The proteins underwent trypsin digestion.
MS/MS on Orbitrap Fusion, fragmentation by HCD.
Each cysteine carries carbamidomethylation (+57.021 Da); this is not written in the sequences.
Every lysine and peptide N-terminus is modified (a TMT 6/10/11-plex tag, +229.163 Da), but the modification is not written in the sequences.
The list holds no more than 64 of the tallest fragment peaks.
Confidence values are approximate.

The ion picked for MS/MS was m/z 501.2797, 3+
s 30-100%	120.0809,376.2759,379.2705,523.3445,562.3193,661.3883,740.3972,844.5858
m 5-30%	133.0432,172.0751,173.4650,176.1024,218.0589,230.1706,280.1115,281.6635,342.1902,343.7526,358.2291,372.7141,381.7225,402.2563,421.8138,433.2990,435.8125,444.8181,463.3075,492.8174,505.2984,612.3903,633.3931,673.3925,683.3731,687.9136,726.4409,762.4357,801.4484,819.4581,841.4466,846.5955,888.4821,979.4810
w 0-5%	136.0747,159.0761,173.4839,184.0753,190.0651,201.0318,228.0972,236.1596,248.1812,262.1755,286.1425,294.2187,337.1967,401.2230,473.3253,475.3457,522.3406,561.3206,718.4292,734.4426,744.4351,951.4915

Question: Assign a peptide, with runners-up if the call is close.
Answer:
- QFGVTGCFK (confident)

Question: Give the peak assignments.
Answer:
523.34 → y2
376.28 → y1
562.32 → b3
661.39 → b4
740.40 → y4
120.08 → F immonium
633.39 → a4
683.37 → y3
230.17 → cleaved tag
358.23 → b1
133.04 → C(cam) immonium
505.30 → b2
819.46 → b6
762.44 → b5
841.45 → y5
342.19 → y3^2
218.06 → GC internal
801.45 → b6-H2O
979.48 → b7
951.49 → a7
262.18 → y2^2
159.08 → TG internal
190.07 → GC-CO internal
734.44 → a5

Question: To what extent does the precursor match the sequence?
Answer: The theoretical m/z is 501.2794, which gives an error of +0.5 ppm.